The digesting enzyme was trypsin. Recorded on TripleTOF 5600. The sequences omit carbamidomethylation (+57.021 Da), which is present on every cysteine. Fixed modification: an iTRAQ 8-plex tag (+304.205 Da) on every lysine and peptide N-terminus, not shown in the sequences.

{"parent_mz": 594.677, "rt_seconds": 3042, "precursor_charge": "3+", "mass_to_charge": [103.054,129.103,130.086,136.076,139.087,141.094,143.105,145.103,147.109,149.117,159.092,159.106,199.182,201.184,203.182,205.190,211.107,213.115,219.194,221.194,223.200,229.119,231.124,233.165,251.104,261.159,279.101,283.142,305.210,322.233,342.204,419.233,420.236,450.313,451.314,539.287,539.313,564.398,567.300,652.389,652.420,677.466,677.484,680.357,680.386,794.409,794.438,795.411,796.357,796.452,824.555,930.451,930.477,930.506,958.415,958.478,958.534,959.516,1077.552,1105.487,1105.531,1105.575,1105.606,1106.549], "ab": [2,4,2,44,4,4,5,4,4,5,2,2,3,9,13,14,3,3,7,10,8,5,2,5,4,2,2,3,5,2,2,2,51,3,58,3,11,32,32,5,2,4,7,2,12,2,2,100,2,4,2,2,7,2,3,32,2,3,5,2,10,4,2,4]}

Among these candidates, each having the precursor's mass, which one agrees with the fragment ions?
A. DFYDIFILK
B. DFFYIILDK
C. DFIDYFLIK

DFIDYFLIK, listed as C. Matched b and y ions by option: 8 for A, 3 for B and 10 for C.

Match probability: 99%
Peak identities: 136.076: imm(Y); 261.159: internal-FI; 305.210: intact tag; 420.236: b1; 451.314: y1; 539.313: a2; 564.398: y2; 567.300: b2; 652.389: a3; 677.484: y3; 680.386: b3; 795.411: b4; 824.555: y4; 930.477: a5; 958.478: b5; 1077.552: a6; 1105.531: b6